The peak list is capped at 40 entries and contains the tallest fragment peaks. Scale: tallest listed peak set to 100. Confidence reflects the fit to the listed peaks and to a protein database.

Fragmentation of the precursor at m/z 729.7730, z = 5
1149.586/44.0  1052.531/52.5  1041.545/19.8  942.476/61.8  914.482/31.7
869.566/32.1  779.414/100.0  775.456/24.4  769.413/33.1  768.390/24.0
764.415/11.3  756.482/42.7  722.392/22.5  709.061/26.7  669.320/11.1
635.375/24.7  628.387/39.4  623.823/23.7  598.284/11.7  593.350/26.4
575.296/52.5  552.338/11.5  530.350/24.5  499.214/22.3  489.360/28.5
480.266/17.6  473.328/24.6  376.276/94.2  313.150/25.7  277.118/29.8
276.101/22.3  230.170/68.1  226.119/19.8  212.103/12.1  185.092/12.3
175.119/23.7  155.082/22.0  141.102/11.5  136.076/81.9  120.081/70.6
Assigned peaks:
  120.081 imm F
  136.076 imm Y
  155.082 int(GP)
  175.119 y1
  185.092 int(PS)
  230.170 tag ion
  277.118 int(FE)
  313.150 int(PSQ)
  480.266 b2
  499.214 int(PSQAD)
  575.296 y10^2+
  593.350 b3
  598.284 int(PSQADV)
  623.823 y11^2+
  722.392 b4
  769.413 y6
  779.414 b5
  914.482 a6
  942.476 b6
  1041.545 b7
  1052.531 y9
  1149.586 y10
Top candidate: (+229.16)-SYIEGYVPSQADVAVFEAVSGPPPADLC(+57.02)HALR - 0.90
Formula: C161[13C]4H251N40[15N]O50S; Calculated mass: 3643.8184 Da; Error: +2.8 ppm; Explained intensity: 64%; Cleavages seen: 11 of 31; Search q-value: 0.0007; From protein: Elongation factor 1-beta (Eef1b, O70251); Location: 23-54; Order not shown by the fragments: S1-Y2, P8-G21, P24-D26, L27-L31

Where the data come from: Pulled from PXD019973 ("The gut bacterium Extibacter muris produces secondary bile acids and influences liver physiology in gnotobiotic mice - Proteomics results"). Source species: Mus musculus. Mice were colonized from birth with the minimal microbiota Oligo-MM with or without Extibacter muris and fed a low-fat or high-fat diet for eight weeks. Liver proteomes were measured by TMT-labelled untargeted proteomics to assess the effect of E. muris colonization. Sample conditions: material: liver. Digest: trypsin. Spectra were acquired on Q Exactive HF.